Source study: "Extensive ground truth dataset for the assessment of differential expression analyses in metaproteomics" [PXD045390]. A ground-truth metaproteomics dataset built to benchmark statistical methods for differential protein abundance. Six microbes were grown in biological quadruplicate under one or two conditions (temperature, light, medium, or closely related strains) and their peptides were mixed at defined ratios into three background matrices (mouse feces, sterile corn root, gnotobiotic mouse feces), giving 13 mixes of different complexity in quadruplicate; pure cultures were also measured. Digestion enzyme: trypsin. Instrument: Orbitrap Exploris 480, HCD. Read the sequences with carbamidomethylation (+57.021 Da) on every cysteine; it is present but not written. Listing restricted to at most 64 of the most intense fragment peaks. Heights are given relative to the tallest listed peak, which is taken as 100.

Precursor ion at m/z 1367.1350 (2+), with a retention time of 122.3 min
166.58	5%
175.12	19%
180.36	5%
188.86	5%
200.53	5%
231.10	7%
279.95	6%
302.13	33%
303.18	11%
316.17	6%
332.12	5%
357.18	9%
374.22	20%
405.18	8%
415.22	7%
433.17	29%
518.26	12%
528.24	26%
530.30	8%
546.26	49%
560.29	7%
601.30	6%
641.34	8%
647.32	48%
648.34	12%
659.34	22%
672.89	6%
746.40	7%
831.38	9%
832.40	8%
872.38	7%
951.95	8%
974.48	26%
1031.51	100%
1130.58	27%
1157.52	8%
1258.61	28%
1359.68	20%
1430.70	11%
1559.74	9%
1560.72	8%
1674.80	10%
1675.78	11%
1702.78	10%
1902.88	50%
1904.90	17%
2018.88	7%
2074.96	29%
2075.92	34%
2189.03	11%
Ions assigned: 175.12 -> y1 +R, 303.18 -> y2 +Q, 374.22 -> y3 +A, 560.29 -> y4 +W, 647.32 -> y5 +S, 746.40 -> y6 +V, 974.48 -> y8 +PM, 1031.51 -> y9 +G, 1130.58 -> y10 +V, 1258.61 -> y11 +Q, 1359.68 -> y12 +T, 1430.70 -> y13 +A, 1559.74 -> y14 +E, 1674.80 -> y15 +D, 1902.88 -> y17 +PM, 951.95 -> y17(2+), 2074.96 -> y19 +GD, 231.10 -> b2 +TE, 302.13 -> b3 +A, 433.17 -> b4 +M, 546.26 -> b5 +L, 659.34 -> b6 +I, 831.38 -> b8 +GD, 1702.78 -> b16, 528.24 -> b5-18, 641.34 -> b6-18, 405.18 -> a4, 518.26 -> a5, 316.17 -> int(AML)
Sequence: TEAMLIGDPMDEATQVGPMVSWAQR
How sure: very strong
Molecular formula: C116H185N31O39S3; Precursor mass error: -2.0 ppm; Explained intensity: 77%; Bonds covered: 20 of 24; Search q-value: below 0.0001; Order not fixed by the main ion series: T1-E2, G7-D8, P9-M10, P18-M19